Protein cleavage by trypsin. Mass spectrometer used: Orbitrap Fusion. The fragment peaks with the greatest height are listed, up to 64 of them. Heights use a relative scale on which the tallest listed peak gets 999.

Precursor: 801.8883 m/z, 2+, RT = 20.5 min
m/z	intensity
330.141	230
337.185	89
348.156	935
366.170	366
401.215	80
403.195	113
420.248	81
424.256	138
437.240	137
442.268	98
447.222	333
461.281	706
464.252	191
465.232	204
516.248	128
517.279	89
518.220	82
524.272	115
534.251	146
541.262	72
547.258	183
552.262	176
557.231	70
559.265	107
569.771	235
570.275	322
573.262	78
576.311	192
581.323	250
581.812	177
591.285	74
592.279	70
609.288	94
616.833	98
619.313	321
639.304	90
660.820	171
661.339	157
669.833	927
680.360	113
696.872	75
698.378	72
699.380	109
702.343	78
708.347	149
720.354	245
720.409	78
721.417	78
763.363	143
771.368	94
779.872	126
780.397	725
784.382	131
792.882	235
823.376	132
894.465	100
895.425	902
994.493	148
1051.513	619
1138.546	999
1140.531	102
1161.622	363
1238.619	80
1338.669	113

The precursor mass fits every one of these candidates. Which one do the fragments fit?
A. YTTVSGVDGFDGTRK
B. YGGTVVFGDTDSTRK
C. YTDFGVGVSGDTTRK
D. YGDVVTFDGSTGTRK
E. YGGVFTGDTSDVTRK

Select A (YTTVSGVDGFDGTRK). Matching the b and y ions to the spectrum gives 18 for A, 1 for B, 3 for C, 3 for D and 1 for E.

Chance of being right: 0.99
Peaks accounted for:
b3-H2O+ 348.156
b3+ 366.170
a4+ 437.240
b4-H2O+ 447.222
y4+ 461.281
b4+ 465.232
a5+ 524.272
b5-H2O+ 534.251
b5+ 552.262
y11++ 569.771
y11++ 13C 570.275
y5+ 576.311
b6-H2O+ 591.285
b6+ 609.288
y12++ 619.313
y13-H2O++ 660.820
y13++ 669.833
a7+ 680.360
b7+ 708.347
y14++ 720.354
y7-NH3+ 763.363
y7+ 780.397
prec-H2O++ 792.882
b8+ 823.376
y8+ 895.425
y9+ 994.493
y10+ 1051.513
y11+ 1138.546
y13+ 1338.669